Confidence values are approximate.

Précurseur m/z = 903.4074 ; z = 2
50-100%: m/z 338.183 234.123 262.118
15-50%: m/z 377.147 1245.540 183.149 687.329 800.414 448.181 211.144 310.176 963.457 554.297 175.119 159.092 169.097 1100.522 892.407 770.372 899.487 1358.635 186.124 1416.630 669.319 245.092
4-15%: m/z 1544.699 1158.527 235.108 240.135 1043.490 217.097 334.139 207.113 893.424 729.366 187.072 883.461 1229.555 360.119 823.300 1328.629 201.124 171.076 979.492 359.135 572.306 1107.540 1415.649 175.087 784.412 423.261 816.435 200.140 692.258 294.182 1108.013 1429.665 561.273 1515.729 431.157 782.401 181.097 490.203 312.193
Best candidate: NFDALSDC(cam)LTDMIYK
Conf.: 99%
Runners-up: nothing close
Elemental formula: C78H120N18O27S2 | Theoretical neutral mass: 1804.8012 Da | Precursor mass error: -0.5 ppm | Intensity explained: 44% | Cleavages seen: 12 of 14 | Taxon: Cupriavidus metallidurans | Observed mass: 1804.800 Da
Fragment assignments:
310.176 y2
423.261 y3
554.297 y4
669.319 y5
770.372 y6
883.461 y7
1043.490 y8
1158.527 y9
1245.540 y10
1358.635 y11
1429.665 y12
1544.699 y13
262.118 b2
377.147 b3
448.181 b4
561.273 b5
245.092 b2-NH3
359.135 b3-H2O
360.119 b3-NH3
431.157 b4-NH3
234.123 a2
187.072 int(DA)
201.124 int(LS)
334.139 int(FDA)

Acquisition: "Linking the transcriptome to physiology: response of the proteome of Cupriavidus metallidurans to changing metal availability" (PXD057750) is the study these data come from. Species of origin: Cupriavidus metallidurans CH34. The sample: medium: Tris-buffered mineral salt medium with sodium gluconate. Proteins were subjected to digestion with trypsin. The peptide ions were fragmented by HCD; the mass spectrometer was Orbitrap Exploris 480.